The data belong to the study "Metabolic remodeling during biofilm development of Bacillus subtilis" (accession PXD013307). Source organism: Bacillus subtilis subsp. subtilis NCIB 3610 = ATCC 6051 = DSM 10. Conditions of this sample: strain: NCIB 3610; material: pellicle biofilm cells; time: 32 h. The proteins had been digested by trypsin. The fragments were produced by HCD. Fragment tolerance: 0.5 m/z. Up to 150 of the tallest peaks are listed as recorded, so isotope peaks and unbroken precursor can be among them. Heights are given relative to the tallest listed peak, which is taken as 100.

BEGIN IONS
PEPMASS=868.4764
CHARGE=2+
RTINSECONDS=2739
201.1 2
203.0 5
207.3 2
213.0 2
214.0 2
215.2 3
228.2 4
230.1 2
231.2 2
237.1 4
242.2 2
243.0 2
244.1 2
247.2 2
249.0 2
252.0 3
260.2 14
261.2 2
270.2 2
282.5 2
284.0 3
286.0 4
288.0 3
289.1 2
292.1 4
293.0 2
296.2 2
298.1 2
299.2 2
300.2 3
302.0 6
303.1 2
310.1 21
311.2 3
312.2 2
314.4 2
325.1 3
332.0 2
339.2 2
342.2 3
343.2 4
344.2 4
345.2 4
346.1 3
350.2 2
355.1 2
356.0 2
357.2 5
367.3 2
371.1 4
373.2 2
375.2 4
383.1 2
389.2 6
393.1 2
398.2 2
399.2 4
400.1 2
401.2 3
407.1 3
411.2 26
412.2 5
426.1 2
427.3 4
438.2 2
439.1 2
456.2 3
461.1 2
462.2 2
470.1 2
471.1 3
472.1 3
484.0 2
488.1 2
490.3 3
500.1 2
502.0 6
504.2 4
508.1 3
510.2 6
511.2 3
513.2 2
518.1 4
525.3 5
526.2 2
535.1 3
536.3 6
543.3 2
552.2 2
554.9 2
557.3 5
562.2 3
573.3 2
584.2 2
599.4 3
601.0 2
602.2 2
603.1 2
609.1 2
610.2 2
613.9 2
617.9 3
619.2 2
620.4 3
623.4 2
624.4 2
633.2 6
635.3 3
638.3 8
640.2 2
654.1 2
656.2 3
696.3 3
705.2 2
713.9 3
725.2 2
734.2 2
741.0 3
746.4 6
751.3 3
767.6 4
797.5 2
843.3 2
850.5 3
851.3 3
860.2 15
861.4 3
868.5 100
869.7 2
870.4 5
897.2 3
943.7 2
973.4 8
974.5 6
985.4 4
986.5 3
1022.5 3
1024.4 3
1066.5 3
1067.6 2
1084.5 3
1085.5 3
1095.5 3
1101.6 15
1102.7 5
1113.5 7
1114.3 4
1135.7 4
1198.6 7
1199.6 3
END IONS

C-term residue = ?
K, that is, lysine.

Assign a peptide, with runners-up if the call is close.
AMGLEVIRDQIVTYK
Match probability: 99%
Next best: none

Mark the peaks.
411.2 [y3], 310.1 [y2], 860.2 [prec-NH3++], 260.2 [b3], 1113.5 [b10], 510.2 [y4], 412.2 [y3 isotope], 203.0 [b2], 985.4 [b9], 292.1 [y2-H2O], 767.6 [y13++], 751.3 [y6], 696.3 [b7-H2O], 986.5 [b9 isotope], 1022.5 [y8], 1095.5 [b10-H2O], 393.1 [y3-H2O], 373.2 [b4], 623.4 [y5], 584.2 [b6-NH3], 573.3 [a6], 355.1 [b4-H2O]

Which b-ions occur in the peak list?
b2, b3, b4, b9 and b10.

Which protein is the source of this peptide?
Gluconeogenesis factor (mgfK, O06974), residues 282 to 296.